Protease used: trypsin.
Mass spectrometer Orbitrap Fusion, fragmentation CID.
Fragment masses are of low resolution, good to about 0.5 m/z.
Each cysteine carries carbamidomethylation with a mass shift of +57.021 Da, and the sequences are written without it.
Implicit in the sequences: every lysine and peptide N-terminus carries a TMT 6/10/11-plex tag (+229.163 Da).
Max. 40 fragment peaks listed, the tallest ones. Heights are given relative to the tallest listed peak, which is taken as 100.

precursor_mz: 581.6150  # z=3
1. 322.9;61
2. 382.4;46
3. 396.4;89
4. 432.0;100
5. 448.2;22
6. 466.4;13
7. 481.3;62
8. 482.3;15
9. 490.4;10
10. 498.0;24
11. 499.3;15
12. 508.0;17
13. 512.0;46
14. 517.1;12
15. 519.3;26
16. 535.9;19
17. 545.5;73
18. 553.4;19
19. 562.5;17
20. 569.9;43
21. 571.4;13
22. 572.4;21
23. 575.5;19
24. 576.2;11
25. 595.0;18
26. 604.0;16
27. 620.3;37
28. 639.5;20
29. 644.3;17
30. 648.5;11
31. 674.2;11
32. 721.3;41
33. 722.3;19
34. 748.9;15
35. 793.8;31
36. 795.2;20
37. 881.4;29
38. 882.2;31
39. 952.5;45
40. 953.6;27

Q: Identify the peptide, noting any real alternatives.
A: GGHYFACTTALCR (high)

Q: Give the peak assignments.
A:
- b_4^2, 322.9
- b_5^2, 396.4
- b_6^2, 432.0
- y_3, 448.2
- b_3, 481.3
- b_3 13C, 482.3
- b_7^2, 512.0
- y_4, 519.3
- b_8-H2O^2, 553.4
- b_8^2, 562.5
- b_9-H2O^2, 604.0
- y_5, 620.3
- b_10-H2O^2, 639.5
- b_4, 644.3
- b_10^2, 648.5
- y_6, 721.3
- y_6 13C, 722.3
- y_7, 881.4
- y_8, 952.5
- y_8 13C, 953.6

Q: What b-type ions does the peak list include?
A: b3, b4, b5, b6, b7, b8 and b10.

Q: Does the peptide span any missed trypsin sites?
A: No.

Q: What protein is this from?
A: Exosome complex exonuclease RRP40 (PAPYR_6377, A0ABQ8UJU9), residues 146 to 158.

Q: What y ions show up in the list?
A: y3, y4, y5, y6, y7 and y8.